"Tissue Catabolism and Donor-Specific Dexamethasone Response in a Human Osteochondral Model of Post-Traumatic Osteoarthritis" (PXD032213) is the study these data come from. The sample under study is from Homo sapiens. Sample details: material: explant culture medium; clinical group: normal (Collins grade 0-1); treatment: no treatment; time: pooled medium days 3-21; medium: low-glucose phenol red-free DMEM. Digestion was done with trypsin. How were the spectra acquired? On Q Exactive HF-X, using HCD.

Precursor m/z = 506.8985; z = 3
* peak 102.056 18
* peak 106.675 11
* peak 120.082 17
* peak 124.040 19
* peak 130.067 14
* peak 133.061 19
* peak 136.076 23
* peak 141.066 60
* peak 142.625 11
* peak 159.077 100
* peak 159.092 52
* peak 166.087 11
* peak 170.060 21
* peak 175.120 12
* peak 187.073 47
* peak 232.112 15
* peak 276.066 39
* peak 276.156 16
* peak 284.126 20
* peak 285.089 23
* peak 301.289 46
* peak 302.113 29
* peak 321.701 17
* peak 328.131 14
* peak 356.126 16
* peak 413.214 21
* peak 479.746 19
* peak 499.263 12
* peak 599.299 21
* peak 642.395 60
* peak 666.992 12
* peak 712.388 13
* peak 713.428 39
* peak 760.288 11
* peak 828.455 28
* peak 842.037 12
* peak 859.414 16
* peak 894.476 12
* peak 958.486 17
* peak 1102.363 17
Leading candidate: GEDC[Carbamidomethyl]VVM[Oxidation]IWHEK (prob. 0.99)
Calculated mass: 1517.6643 Da
Share of listed intensity explained: 36%
Bond coverage: 7 of 11
From protein: Aggrecan core protein (ACAN, P16112)
Residues: 2413-2424
Cleavage: one end was not made by the enzyme
Order taken from the database: G1-E2, D3-V5, E11-K12
Ion assignments: 276.156 y2, 413.214 y3, 599.299 y4, 712.388 y5, 859.414 y6, 958.486 y7, 479.746 y7++, 187.073 b2, 130.067 y2-NH3++, 159.077 a2, 102.056 Imm-E, 159.092 Imm-W